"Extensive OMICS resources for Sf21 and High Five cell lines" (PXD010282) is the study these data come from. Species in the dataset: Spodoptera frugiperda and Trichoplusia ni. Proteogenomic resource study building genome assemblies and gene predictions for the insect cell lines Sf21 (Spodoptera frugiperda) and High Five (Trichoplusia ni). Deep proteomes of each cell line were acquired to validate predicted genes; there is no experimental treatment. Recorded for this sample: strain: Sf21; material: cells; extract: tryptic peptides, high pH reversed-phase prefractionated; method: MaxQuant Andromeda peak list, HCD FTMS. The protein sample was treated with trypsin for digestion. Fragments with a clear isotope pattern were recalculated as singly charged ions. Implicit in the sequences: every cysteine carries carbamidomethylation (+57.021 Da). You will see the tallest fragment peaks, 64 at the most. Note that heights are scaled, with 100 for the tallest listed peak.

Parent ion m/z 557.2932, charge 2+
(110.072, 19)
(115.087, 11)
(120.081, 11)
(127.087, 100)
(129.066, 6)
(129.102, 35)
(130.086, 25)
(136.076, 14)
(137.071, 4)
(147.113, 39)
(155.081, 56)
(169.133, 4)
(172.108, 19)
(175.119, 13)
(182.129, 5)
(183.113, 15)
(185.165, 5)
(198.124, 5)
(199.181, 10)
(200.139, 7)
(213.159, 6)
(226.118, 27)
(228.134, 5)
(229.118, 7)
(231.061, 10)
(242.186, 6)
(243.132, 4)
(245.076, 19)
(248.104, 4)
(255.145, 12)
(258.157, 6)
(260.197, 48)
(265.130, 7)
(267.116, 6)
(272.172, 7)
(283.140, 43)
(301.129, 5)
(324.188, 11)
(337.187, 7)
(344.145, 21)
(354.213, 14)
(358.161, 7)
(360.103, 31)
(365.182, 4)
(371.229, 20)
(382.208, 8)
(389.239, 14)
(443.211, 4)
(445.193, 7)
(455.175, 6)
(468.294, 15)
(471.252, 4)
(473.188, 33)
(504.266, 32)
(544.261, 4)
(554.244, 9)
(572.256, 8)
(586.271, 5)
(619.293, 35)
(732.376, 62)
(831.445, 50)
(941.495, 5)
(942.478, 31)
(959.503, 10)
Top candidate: GPQVLDDELK
Confidence: high
Not ruled out: none found
PTMs: none
Formula: C48H80N12O18
Calculated monoisotopic mass: 1112.5714 Da
Error: +0.4 ppm
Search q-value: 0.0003
Order taken from the database: G1-P2
Labelled peaks: 147.113: y1 +K | 260.197: y2 +L | 389.239: y3 +E | 504.266: y4 +D | 619.293: y5 +D | 732.376: y6 +L | 831.445: y7 +V | 959.503: y8 +Q | 155.081: b2 +GP | 283.140: b3 +Q | 382.208: b4 +V | 129.102: y1-18 | 130.086: y1-17 | 242.186: y2-18 | 371.229: y3-18 | 941.495: y8-18 | 942.478: y8-17 | 471.252: y8-18(2+) | 137.071: b2-18 | 265.130: b3-18 | 365.182: b4-17 | 127.087: a2 | 255.145: a3 | 354.213: a4 | 185.165: int. VL-28 | 198.124: int. PQ-28 | 200.139: int. QV-28 | 213.159: int. VL | 226.118: int. PQ | 228.134: int. QV | 229.118: int. LD | 231.061: int. DD | 243.132: int. EL | 245.076: int. DE | 344.145: int. LDD | 358.161: int. DEL | 360.103: int. DDE | 443.211: int. VLDD | 473.188: int. LDDE